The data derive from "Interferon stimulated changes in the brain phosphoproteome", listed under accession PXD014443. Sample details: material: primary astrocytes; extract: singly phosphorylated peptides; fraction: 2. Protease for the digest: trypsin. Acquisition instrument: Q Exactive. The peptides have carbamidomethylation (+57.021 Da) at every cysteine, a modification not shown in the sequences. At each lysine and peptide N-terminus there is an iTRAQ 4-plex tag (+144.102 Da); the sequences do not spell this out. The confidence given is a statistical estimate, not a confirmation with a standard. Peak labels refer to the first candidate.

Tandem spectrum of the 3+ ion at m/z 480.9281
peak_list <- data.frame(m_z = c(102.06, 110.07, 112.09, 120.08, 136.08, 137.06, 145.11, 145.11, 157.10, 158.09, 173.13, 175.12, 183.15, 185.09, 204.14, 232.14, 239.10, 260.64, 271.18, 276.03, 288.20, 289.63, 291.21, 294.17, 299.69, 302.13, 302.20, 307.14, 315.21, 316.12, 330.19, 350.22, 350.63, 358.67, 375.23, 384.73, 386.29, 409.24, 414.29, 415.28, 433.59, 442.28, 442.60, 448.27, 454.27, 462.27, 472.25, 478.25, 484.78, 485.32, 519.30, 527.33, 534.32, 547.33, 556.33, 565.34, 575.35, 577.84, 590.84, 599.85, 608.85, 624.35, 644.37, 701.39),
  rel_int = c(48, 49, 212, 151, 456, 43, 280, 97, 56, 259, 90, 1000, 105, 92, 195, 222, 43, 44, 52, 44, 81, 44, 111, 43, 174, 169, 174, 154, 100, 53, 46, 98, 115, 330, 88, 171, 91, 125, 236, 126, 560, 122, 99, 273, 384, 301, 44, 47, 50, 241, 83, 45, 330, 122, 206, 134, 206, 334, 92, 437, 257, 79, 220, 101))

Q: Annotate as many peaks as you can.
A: y1+ 175.12, y2+ 288.20, y3+ 375.23, y4+ 462.27, y5+ 575.35, b1+ 232.14, b3+ 442.28, b4++ 299.69, b5++ 350.22, y1-NH3+ 158.09, y2-NH3+ 271.18, y6-H3PO4+ 644.37, y10-H3PO4++ 556.33, b6-H3PO4++ 384.73, b8-H3PO4++ 484.78, a1+ 204.14, a3+ 414.29, p-H3PO4+++ 448.27, imm R-NH3 112.09, whole tag 145.11

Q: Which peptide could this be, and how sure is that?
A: SPLRTS[+79.9663]LSSLR
Estimated probability: 0.95

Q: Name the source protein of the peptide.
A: Junctophilin-2 (Jph2, Q9ET78), residues 157 to 167.

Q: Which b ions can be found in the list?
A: b1, b3, b4 and b5.